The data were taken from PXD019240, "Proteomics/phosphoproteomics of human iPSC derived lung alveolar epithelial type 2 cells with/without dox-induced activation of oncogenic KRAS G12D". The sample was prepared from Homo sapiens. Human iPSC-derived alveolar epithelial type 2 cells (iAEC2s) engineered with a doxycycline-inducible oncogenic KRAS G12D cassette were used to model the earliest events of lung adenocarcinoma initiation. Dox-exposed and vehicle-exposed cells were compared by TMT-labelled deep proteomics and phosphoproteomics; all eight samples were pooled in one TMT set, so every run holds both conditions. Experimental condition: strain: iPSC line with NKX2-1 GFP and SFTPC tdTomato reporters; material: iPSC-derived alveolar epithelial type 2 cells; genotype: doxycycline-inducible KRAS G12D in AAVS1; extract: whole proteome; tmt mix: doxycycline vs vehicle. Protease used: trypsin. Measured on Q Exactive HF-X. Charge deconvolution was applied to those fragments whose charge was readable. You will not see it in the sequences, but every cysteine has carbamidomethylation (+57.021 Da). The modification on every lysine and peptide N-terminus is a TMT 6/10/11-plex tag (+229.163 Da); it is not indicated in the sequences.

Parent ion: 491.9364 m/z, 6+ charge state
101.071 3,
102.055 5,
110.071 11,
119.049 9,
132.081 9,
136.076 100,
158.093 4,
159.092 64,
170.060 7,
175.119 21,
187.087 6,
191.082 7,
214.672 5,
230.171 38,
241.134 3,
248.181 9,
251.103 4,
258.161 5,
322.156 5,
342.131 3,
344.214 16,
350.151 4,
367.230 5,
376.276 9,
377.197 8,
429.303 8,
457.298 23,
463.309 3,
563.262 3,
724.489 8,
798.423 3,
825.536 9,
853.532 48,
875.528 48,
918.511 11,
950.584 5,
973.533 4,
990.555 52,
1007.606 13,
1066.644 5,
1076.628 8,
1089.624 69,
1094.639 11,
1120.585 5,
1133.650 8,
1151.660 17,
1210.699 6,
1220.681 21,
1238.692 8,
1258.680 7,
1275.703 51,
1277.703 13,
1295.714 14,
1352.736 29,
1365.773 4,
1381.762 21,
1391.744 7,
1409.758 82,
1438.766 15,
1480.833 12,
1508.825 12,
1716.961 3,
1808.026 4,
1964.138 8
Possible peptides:
1. HKEPGSGSGGGVYWVDSQQKR, 99%
Calculated mass: 2945.5716 Da
Intensity explained: 83%
Bonds covered: 17 of 20
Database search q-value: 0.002
Peak assignments:
101.071 3 = immonium Q,
102.055 5 = immonium E,
110.071 11 = immonium H,
119.049 9 = unknown,
132.081 9 = unknown,
136.076 100 = immonium Y,
158.093 4 = y1-NH3,
159.092 64 = immonium W,
170.060 7 = unknown,
175.119 21 = y1,
187.087 6 = unknown,
191.082 7 = unknown,
214.672 5 = unknown,
230.171 38 = tag ion,
241.134 3 = unknown,
248.181 9 = unknown,
251.103 4 = unknown,
258.161 5 = unknown,
322.156 5 = internal YW-CO,
342.131 3 = unknown,
344.214 16 = unknown,
350.151 4 = internal YW,
367.230 5 = b1,
376.276 9 = unknown,
377.197 8 = unknown,
429.303 8 = unknown,
457.298 23 = unknown,
463.309 3 = unknown,
563.262 3 = unknown,
724.489 8 = b2,
798.423 3 = unknown,
825.536 9 = a3,
853.532 48 = b3,
875.528 48 = y5,
918.511 11 = unknown,
950.584 5 = b4,
973.533 4 = y6-NH3,
990.555 52 = y6,
1007.606 13 = b5,
1066.644 5 = a6,
1076.628 8 = b6-H2O,
1089.624 69 = y7,
1094.639 11 = b6,
1120.585 5 = unknown,
1133.650 8 = b7-H2O,
1151.660 17 = b7,
1210.699 6 = a8,
1220.681 21 = b8-H2O,
1238.692 8 = b8,
1258.680 7 = y8-NH3,
1275.703 51 = y8,
1277.703 13 = b9-H2O,
1295.714 14 = b9,
1352.736 29 = b10,
1365.773 4 = unknown,
1381.762 21 = a11,
1391.744 7 = b11-H2O,
1409.758 82 = b11,
1438.766 15 = y9,
1480.833 12 = a12,
1508.825 12 = b12,
1716.961 3 = unknown,
1808.026 4 = unknown,
1964.138 8 = unknown